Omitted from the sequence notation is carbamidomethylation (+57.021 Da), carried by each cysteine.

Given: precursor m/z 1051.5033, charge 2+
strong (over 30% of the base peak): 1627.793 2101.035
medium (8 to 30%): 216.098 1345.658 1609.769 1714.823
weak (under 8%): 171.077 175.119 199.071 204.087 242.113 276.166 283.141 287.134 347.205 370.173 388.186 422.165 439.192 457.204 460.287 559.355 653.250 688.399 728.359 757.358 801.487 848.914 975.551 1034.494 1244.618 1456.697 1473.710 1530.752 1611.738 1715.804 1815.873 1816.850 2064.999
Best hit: SQATSPGQTN[-17.0265]GDSSLEVLATR
Confidence in the match: moderate
Peak identities: 175.119: y1+; 199.071: b2-NH3+; 216.098: b2+; 242.113: internal SPG; 276.166: y2+; 283.141: internal PGQ; 287.134: b3+; 347.205: y3+; 370.173: b4-H2O+; 388.186: b4+; 457.204: b5-H2O+; 460.287: y4+; 559.355: y5+; 688.399: y6+; 728.359: y14-H2O++; 757.358: b8+; 801.487: y7+; 848.914: y17-H2O++; 975.551: y9+; 1244.618: y12+; 1345.658: y13+; 1456.697: y14-NH3+; 1473.710: y14+; 1530.752: y15+; 1609.769: y16-H2O+; 1627.793: y16+; 1714.823: y17+; 1815.873: y18+

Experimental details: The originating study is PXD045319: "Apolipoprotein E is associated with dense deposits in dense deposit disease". The sample was sourced from Homo sapiens. The study compares the glomerular proteome of two forms of C3 glomerulopathy, dense deposit disease and C3 glomerulonephritis, to explain why deposits appear dense only in dense deposit disease. Glomeruli were laser-microdissected from kidney biopsies of patient cases and controls and analysed by label-free LC-MS/MS. Recorded for this sample: material: laser-microdissected glomeruli (FFPE kidney biopsy); clinical group: C3 glomerulonephritis. Protein cleavage by trypsin.